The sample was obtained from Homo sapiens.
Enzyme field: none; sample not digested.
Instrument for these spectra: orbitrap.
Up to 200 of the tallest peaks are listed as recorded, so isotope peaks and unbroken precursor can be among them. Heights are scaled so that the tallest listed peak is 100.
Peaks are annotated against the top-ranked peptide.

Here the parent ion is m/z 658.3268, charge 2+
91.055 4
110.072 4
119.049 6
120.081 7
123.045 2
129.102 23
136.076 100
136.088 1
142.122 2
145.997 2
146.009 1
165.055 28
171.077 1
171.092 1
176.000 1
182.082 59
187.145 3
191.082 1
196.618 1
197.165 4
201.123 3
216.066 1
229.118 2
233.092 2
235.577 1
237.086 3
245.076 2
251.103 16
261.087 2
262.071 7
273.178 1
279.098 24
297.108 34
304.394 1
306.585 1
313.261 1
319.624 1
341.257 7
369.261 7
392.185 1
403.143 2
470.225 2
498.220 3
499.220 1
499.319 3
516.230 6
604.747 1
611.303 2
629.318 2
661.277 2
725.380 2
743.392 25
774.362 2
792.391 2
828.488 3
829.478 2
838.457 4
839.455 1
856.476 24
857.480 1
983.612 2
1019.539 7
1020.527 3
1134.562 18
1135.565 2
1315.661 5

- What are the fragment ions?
  182.082 y1, 297.108 y2, 341.257 b3, 499.319 b5, 743.392 b7, 856.476 b8, 1019.539 b9, 1134.562 b10, 279.098 y2-H2O, 725.380 b7-H2O, 838.457 b8-H2O, 313.261 a3, 201.123 internal DL-CO, 229.118 internal DL, 245.076 internal ED, 403.143 internal GTED, 136.076 imm(Y), 839.455 b8-H2O M+1, 857.480 b8 M+1, 1135.565 b10 M+1

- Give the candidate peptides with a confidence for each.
  KVLGTEDLYDY
Reliability: 99%

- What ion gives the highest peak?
  It is imm(Y) at m/z 136.076: the immonium ion of tyrosine.

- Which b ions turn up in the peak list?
  b3, b5, b7, b8, b9 and b10.

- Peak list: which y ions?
  y1 and y2.